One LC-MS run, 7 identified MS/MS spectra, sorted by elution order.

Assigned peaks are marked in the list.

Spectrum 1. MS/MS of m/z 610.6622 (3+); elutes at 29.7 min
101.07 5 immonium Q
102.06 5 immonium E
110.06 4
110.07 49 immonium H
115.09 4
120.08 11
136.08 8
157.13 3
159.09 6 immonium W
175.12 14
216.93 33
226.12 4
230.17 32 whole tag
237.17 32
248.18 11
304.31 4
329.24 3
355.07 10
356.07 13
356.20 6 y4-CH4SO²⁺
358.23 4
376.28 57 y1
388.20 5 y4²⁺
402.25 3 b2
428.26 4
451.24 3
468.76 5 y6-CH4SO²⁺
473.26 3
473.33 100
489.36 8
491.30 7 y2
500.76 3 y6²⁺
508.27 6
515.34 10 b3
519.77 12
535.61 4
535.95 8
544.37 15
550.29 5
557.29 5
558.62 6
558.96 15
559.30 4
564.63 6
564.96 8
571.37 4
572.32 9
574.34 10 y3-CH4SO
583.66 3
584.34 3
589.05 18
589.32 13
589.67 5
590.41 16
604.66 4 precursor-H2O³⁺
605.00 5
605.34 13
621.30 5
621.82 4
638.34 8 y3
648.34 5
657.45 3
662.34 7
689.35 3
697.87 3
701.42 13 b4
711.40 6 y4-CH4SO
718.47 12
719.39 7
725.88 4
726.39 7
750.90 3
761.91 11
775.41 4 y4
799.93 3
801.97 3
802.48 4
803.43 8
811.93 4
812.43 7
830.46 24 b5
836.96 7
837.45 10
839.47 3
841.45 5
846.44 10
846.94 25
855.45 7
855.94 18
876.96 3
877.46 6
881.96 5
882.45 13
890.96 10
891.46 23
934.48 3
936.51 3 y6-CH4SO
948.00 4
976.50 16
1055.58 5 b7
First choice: [TMT6plex]-ATIWEPQHM[Oxidation]DK[TMT6plex]
Match probability: 0.99
Measured neutral mass: 1828.965 Da

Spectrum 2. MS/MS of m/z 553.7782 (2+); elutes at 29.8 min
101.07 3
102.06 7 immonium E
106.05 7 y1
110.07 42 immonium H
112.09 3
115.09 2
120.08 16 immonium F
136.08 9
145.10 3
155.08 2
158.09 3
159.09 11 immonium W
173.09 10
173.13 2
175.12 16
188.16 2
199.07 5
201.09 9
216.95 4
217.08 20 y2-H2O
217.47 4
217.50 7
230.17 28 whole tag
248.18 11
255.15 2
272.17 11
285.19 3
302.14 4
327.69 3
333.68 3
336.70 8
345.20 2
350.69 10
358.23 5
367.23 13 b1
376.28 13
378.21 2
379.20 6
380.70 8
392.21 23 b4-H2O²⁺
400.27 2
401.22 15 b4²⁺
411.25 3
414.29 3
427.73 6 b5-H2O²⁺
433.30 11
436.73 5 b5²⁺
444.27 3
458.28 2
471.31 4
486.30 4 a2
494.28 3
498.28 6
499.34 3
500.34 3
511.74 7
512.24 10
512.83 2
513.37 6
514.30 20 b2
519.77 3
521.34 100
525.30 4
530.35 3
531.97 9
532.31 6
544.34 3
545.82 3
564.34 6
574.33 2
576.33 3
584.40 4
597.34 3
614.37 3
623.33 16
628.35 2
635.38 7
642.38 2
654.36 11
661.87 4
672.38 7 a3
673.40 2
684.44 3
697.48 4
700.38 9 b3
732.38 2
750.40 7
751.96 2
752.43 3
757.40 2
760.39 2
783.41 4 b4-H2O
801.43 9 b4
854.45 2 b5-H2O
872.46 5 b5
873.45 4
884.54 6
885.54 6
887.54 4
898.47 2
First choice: [TMT6plex]-HFWTAES
Match probability: 0.98
Measured neutral mass: 1105.542 Da

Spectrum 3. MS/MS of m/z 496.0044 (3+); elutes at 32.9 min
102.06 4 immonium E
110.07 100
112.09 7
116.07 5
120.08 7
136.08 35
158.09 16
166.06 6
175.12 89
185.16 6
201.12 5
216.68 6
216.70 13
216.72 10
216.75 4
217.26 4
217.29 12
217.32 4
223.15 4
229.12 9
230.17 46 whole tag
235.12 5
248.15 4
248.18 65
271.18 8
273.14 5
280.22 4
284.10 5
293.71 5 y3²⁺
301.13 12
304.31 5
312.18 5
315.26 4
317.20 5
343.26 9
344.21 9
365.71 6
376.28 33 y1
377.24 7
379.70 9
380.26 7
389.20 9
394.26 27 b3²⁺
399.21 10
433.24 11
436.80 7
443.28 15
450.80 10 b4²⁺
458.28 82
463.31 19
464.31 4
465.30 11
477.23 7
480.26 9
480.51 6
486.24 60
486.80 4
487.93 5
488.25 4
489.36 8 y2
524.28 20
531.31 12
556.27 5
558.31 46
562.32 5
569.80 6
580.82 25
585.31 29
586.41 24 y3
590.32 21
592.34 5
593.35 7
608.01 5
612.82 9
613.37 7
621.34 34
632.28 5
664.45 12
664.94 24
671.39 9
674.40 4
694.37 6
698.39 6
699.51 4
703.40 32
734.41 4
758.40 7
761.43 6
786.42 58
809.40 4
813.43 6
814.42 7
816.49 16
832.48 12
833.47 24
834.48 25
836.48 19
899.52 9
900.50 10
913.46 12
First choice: [TMT6plex]-K[TMT6plex]AELPLK[TMT6plex]
Match probability: 0.90
Measured neutral mass: 1484.991 Da
Probably mixed in: [TMT6plex]-NVDLDLVSSHR, charge 3, m/z 495.27; its peaks: y1 175.12, y2 312.18, y3 399.21, b2 443.28, y4 486.24, b3 558.31, y5 585.31, b4 671.39, y6 698.39, b5 786.42, y7 813.43

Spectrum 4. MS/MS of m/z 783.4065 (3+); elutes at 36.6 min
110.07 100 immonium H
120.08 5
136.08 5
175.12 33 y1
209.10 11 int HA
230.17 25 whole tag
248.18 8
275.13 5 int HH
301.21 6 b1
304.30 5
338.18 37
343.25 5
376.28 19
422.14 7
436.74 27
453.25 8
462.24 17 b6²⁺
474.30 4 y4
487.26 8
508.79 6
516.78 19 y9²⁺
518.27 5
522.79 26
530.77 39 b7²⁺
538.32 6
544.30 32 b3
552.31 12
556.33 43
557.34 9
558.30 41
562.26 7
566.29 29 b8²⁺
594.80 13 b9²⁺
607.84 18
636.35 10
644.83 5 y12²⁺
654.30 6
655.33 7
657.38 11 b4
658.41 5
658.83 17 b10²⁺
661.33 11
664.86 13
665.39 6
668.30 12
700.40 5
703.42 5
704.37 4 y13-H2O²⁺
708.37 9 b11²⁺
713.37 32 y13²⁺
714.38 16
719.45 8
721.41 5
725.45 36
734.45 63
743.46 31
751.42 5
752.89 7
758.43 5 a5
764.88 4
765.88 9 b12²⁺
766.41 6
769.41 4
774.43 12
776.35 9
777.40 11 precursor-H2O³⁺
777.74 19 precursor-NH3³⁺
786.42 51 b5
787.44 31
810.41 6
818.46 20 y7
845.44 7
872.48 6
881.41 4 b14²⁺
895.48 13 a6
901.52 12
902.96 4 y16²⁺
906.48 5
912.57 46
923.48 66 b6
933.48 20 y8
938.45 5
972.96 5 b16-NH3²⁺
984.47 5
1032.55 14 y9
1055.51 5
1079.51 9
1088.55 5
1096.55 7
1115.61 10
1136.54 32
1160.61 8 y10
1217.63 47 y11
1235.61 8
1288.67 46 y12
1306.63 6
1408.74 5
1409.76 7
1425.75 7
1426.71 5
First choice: [TMT6plex]-AQDIEHHAGQVDC[Carbamidomethyl]ALSLVR
Match probability: 0.99
Measured neutral mass: 2347.198 Da
Probably mixed in: [TMT6plex]-RGTGGVDTAAVGGVFDVSNADR, charge 3, m/z 784.07; its peaks: y5 562.26, y6 661.33, y7 776.35, b7 872.48, y10 1079.51, b10 1115.61, y11 1136.54, y12 1235.61

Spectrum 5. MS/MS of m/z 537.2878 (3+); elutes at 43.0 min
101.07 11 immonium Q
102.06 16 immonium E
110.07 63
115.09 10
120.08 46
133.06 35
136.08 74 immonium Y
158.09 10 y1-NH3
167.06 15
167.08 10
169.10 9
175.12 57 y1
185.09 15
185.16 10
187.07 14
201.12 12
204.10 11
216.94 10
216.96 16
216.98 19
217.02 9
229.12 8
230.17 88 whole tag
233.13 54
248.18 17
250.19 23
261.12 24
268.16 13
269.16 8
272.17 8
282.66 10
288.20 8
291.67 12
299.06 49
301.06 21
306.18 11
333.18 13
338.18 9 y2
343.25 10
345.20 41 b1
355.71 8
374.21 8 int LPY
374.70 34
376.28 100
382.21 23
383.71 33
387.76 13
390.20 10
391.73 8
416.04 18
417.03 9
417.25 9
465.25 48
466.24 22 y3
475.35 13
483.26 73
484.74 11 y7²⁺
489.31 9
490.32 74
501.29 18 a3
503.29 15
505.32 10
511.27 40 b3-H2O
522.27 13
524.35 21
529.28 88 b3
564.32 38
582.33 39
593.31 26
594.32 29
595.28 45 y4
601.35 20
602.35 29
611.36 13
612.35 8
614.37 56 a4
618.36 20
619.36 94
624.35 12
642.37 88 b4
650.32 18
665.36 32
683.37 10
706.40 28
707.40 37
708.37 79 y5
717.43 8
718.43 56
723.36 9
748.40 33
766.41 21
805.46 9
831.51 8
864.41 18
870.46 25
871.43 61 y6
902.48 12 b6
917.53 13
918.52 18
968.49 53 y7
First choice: [TMT6plex]-DPSLPYLEQYR
Match probability: 0.99
Measured neutral mass: 1608.842 Da

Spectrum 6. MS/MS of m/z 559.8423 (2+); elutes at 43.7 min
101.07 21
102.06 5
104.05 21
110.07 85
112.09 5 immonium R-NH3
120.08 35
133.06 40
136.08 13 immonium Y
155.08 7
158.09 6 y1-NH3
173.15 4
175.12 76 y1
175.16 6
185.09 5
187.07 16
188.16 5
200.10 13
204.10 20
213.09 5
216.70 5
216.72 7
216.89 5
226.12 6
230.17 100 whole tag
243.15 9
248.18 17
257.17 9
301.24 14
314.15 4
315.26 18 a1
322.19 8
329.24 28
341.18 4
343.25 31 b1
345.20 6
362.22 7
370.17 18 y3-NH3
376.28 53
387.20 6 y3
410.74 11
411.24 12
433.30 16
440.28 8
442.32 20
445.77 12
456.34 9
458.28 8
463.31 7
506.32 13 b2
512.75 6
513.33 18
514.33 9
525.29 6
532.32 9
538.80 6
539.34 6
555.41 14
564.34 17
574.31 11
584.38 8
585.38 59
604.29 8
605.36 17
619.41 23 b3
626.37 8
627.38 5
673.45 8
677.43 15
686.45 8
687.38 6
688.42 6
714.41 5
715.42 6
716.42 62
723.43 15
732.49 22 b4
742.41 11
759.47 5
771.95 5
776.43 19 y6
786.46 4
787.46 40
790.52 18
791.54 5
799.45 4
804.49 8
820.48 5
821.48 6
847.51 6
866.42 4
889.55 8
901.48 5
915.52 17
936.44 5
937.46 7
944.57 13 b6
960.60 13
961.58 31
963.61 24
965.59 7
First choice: [TMT6plex]-IYLLPDR
Match probability: 0.90
Measured neutral mass: 1117.670 Da

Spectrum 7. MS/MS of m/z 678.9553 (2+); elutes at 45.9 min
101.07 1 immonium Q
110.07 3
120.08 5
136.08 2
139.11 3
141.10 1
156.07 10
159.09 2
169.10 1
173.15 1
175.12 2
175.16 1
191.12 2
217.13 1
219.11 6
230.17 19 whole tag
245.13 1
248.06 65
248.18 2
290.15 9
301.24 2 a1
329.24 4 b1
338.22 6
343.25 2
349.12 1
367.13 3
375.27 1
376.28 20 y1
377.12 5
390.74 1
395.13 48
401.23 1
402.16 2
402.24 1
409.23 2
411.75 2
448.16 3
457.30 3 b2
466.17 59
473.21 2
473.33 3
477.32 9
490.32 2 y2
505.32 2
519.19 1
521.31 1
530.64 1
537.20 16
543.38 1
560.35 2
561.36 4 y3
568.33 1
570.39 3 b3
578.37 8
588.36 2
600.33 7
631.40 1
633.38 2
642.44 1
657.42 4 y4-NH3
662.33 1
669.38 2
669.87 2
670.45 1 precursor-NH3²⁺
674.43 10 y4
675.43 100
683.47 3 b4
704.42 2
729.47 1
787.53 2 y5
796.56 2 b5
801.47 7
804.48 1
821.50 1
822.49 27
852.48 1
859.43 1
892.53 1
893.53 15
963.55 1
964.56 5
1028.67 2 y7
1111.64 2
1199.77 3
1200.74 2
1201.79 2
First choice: [TMT6plex]-VQLILANK[TMT6plex]
Match probability: 0.90
Measured neutral mass: 1355.896 Da
Probably mixed in: [TMT6plex]-IISVSSM[Oxidation]LGVPAQEK[TMT6plex], charge 3, m/z 678.40; its peaks: y2 505.32, b3 543.38, y3 633.38, b4 642.44, y4 704.42, y5 801.47, b7 963.55

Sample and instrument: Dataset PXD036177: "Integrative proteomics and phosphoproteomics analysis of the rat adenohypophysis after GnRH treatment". Sample species: Rattus norvegicus. Recorded for this sample: material: adenohypophysis; multiplexed conditions: negative control and GnRH (gonadorelin) treated. The protease here was trypsin. Instrument: Q Exactive HF; fragmentation: HCD.